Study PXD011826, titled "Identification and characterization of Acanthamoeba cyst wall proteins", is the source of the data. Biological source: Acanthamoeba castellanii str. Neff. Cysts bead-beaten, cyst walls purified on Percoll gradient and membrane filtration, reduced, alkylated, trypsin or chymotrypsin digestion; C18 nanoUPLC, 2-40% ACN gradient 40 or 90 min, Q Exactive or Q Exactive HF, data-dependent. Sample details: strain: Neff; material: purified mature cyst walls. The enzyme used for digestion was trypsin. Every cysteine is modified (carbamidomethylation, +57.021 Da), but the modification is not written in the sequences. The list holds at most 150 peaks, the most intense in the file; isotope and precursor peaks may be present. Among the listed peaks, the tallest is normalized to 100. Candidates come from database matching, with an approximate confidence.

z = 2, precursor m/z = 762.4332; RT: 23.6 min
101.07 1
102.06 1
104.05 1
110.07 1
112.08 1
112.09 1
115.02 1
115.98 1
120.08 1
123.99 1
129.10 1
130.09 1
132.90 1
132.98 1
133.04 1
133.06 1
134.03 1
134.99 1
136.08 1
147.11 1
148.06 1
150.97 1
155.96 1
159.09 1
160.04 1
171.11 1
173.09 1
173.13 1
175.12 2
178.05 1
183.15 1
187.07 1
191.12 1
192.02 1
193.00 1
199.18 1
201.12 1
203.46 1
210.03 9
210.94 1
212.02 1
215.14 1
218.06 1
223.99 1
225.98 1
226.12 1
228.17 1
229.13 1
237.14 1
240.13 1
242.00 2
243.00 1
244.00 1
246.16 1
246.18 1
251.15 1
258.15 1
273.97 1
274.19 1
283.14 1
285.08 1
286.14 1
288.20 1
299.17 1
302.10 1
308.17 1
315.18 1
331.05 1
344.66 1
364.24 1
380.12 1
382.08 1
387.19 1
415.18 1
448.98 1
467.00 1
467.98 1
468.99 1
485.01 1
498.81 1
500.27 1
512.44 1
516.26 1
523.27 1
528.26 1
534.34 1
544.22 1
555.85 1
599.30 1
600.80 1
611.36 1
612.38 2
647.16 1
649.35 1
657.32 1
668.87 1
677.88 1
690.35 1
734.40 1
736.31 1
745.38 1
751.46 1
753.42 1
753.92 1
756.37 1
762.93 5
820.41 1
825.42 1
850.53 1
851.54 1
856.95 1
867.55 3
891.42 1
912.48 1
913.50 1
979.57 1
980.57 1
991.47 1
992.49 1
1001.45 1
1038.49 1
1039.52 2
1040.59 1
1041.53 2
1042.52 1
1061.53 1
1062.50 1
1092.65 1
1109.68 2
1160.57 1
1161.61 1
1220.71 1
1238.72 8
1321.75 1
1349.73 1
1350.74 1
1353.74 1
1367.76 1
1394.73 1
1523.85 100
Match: IGDEIEVRPGIVAR
Assignment confidence: 90%
Other possibilities: none in contention
Mods: none | Monoisotopic mass: 1522.8467 Da | Matched intensity: 74% | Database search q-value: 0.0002 | From protein: protein-synthesizing GTPase (ACA1_385380, L8H955) | Residues: 301-314 | Species: Acanthamoeba castellanii | Residues whose order the peaks leave open: I1-G2, V7-R8, P9-V12
Assignments: Imm-E 102.06, Imm-R-NH3 112.09, b2 171.11, y1 175.12, y2-NH3 229.13, y2 246.16, a3 258.15, b3 286.14, a4 387.19, b4 415.18, y9^2 498.81, a5 500.27, b5 528.26, y6 612.38, b6 657.32, y12-NH3^2 668.87, y7-NH3 751.46, parent-H2O^2 753.42, parent-NH3^2 753.92, y8-NH3 850.53, y8-NH3 M+1 851.54, y8 867.55, b8 912.48, y9-NH3 979.57, y10-NH3 1092.65, y10 1109.68, y11-H2O 1220.71, y11 1238.72, y12 1353.74, parent 1523.85